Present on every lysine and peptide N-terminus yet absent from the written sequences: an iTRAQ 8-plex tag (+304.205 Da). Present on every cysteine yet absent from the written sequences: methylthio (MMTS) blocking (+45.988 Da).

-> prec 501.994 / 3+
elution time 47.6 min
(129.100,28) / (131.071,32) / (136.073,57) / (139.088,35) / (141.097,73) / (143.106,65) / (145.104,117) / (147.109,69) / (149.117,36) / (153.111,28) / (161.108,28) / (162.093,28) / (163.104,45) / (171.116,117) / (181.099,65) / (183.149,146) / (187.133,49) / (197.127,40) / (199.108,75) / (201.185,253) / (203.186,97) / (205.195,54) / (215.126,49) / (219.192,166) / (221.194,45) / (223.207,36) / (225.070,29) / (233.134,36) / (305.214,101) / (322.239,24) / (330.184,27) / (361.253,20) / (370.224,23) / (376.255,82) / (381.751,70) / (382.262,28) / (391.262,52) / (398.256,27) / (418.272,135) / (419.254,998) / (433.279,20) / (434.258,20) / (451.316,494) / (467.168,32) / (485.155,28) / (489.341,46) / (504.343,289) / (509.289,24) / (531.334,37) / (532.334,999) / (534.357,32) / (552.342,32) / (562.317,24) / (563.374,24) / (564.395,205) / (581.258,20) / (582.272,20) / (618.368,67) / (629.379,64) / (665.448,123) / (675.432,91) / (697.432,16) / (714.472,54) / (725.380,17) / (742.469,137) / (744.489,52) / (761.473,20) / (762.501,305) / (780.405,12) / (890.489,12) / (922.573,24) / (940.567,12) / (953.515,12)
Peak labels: 532.334 b(2); 419.254 b(1); 451.316 y(1); 762.501 y(4); 504.343 a(2); 564.395 y(2); 742.469 b(4); 665.448 y(3); 381.751 y(4)^2; 629.379 b(3); 714.472 a(4); 391.262 a(1); 744.489 y(4)-H2O; 534.357 y(7)-H2O^2; 922.573 b(6)-H2O; 940.567 b(6)
Possible peptides:
#1 NIPIPTLK, 99%
Monoisotopic mass: 1502.9646 Da
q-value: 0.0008
Observed mass: 1502.960 Da

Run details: This one is from Homo sapiens. The sample: strain: Calu-3; material: cells. Digestion enzyme: trypsin. Instrument used: TripleTOF 5600.